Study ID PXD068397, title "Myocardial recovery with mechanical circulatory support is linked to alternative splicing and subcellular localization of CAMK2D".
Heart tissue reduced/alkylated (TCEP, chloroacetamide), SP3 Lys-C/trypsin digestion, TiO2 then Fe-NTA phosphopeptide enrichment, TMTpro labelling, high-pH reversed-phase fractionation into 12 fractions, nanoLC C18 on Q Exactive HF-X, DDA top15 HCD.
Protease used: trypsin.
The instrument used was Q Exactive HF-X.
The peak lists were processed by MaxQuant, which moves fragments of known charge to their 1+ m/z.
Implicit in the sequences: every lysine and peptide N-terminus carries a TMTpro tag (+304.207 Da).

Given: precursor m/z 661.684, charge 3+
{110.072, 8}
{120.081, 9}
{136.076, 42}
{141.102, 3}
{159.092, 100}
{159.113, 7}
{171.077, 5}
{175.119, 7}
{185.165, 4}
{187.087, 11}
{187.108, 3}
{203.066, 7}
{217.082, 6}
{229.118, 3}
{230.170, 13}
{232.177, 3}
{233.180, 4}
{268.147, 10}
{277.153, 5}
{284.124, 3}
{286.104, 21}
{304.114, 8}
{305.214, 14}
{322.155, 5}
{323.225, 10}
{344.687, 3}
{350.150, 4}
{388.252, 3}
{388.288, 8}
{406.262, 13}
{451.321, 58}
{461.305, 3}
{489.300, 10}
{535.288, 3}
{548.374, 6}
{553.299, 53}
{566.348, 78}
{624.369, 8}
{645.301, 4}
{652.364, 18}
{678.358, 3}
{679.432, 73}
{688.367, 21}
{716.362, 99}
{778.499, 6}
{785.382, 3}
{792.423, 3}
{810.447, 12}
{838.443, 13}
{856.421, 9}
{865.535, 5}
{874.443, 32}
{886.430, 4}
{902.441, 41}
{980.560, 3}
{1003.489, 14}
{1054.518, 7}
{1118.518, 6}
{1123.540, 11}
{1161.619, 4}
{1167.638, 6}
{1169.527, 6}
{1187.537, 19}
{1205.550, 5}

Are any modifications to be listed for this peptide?
Yep: oxidation on M2.

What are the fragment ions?
451.321 (y1+ +K); 566.348 (y2+ +D); 679.432 (y3+ +L); 778.499 (y4+ +V); 865.535 (y5+ +S); 980.560 (y6+ +D); 406.262 (b1+ +T); 553.299 (b2+ +M(ox)); 716.362 (b3+ +Y); 902.441 (b4+ +W); 1003.489 (b5+ +T); 1118.518 (b6+ +D); 1205.550 (b7+ +S); 489.300 (b2-CH4SO+); 535.288 (b2-H2O+); 652.364 (b3-CH4SO+); 838.443 (b4-CH4SO+); 1054.518 (b6-CH4SO+); 1187.537 (b7-H2O+); 688.367 (a3+); 874.443 (a4+); 159.113 (int(SV-CO)); 187.108 (int(SV)); 203.066 (int(DS)); 217.082 (int(TD)); 229.118 (int(LD)); 286.104 (int(TDS-H2O)); 304.114 (int(TDS)); 322.155 (int(YW-CO)); 350.150 (int(YW)); 136.076 (imm(Y)); 159.092 (imm(W)); 305.214 (tag ion)

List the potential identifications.
TM(ox)YWTDSVLDK
Posterior probability: 99%

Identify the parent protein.
Nidogen-2 (NID2, Q14112), residues 1199 to 1209.